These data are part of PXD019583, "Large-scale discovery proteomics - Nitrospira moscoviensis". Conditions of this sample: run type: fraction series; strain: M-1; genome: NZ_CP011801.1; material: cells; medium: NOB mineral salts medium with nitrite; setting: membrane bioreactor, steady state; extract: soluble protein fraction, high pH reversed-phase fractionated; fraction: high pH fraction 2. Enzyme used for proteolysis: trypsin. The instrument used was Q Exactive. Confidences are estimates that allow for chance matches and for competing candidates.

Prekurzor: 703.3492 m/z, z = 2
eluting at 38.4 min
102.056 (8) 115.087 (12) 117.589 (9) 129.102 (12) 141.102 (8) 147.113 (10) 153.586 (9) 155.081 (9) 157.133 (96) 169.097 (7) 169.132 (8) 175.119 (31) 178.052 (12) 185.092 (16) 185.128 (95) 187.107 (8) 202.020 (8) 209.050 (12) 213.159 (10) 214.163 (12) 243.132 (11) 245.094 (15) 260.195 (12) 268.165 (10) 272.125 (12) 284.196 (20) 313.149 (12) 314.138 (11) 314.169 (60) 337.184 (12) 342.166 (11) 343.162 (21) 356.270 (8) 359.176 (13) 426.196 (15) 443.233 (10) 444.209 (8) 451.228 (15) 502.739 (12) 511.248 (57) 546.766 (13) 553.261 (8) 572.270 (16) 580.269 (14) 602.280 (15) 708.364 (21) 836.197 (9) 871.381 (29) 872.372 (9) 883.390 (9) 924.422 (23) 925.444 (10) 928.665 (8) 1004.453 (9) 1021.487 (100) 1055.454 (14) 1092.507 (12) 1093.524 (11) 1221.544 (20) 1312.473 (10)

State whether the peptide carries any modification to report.
No reportable modification.

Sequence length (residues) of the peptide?
A total of 12 residues.

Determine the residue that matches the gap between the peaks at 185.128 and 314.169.
Observed 129.041, residue mass 129.043, matched to glutamate (E).

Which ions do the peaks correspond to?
[(175.12, "y1+ +R"), (451.23, "y3+ +FE"), (580.27, "y4+ +E"), (708.36, "y5+ +K"), (1021.49, "y8+ +PSE"), (511.25, "y8++"), (546.77, "y9++ +A"), (185.13, "b2+ +AL"), (314.17, "b3+ +E"), (502.74, "y8-NH3++"), (602.28, "y10-H2O++"), (157.13, "a2+"), (141.10, "AP-CO internal"), (169.10, "AP internal"), (185.09, "PS internal"), (243.13, "LE internal"), (102.06, "E immonium")]

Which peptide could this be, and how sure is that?
#1 ALEAPSEKEFER 99%